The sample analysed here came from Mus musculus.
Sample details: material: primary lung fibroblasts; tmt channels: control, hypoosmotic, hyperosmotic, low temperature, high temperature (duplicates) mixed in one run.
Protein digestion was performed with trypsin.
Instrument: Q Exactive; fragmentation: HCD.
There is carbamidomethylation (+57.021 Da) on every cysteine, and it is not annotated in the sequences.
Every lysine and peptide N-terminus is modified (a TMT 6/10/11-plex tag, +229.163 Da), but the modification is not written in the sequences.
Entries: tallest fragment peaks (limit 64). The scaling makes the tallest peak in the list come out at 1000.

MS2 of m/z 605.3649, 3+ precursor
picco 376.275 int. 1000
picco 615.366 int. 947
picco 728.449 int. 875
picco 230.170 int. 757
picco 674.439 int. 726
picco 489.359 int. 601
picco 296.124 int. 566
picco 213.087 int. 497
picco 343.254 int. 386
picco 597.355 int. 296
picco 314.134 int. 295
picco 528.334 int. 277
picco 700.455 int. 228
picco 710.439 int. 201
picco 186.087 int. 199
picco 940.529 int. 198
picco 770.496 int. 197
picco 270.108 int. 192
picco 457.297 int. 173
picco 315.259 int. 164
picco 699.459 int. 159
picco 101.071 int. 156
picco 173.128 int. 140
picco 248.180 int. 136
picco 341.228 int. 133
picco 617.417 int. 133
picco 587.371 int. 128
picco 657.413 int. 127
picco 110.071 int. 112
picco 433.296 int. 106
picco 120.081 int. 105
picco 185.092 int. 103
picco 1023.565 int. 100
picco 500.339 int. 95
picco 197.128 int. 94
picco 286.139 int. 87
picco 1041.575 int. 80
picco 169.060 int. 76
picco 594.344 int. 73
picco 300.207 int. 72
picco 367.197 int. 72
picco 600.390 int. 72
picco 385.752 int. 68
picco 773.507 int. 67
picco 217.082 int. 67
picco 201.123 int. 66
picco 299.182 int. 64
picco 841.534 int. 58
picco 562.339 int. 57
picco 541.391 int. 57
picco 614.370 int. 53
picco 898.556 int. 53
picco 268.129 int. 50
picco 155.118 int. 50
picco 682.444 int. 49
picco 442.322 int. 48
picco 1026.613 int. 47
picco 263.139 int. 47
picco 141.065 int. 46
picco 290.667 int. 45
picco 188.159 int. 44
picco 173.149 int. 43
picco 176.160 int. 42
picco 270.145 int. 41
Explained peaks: y1 +K at 376.275, y2 +L at 489.359, y3 +Q at 617.417, y4 +G at 674.439, y5 +V at 773.507, b1 +L at 343.254, b2 +N at 457.297, b3 +A at 528.334, b4 +S at 615.366, b5 +L at 728.449, b7 +PD at 940.529, b8 +T at 1041.575, y3-NH3 at 600.390, y4-NH3 at 657.413, b4-H2O at 597.355, b5-H2O at 710.439, b8-H2O at 1023.565, a1 at 315.259, a3 at 500.339, a4 at 587.371, a5 at 700.455, internal-SL-CO at 173.128, internal-PD-CO at 185.092, internal-NA at 186.087, internal-SL at 201.123, internal-PD at 213.087, internal-DT at 217.082, internal-PDT-H2O at 296.124, internal-PDT at 314.134, imm Q at 101.071, whole tag at 230.170
Rank 1: LNASLPDTVGQLK
Conf.: almost certain, 99%
Elemental formula: C75[13C]8H142N18[15N]2O24 | Theoretical neutral mass: 1813.0715 Da | Explained intensity: 79% | Bond coverage: 11 of 12 | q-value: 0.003 | Organism: Mus musculus | Observed mass: 1813.073 Da | Order taken from the database: P6-D7